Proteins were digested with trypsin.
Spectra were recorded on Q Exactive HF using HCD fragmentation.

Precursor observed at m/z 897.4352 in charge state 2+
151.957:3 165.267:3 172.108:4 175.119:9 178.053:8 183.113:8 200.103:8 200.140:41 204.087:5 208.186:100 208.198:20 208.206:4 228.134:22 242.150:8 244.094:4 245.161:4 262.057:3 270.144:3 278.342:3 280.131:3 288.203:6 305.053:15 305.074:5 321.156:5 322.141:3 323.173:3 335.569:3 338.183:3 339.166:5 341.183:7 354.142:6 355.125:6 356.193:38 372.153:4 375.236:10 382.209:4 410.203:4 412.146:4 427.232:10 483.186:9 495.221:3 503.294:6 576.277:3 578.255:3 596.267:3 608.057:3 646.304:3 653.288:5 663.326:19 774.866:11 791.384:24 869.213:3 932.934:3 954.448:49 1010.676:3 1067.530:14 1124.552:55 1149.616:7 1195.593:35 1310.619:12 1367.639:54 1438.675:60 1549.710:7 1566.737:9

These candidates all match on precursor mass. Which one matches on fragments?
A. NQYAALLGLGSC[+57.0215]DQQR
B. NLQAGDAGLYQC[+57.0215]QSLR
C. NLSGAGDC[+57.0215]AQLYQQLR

The answer is B. Totals of matched b and y ions: 1 for A, 17 for B and 4 for C.

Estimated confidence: confident, 99%
Explained peaks:
ion	m/z
y1	175.119
y2	288.203
y3	375.236
y4	503.294
y5	663.326
y6	791.384
y7	954.448
y8	1067.530
y9	1124.552
y10	1195.593
y11	1310.619
y12	1367.639
y13	1438.675
y14	1566.737
b2	228.134
b3	356.193
b4	427.232
y5-NH3	646.304
y14-NH3	1549.710
y14-H2O^2	774.866
b3-H2O	338.183
b3-NH3	339.166
b4-NH3	410.203
b7-NH3	653.288
a2	200.140
int(QA-CO)	172.108
int(QA)	200.103
int(LQ)	242.150
int(AGD)	244.094
int(QAGD)	372.153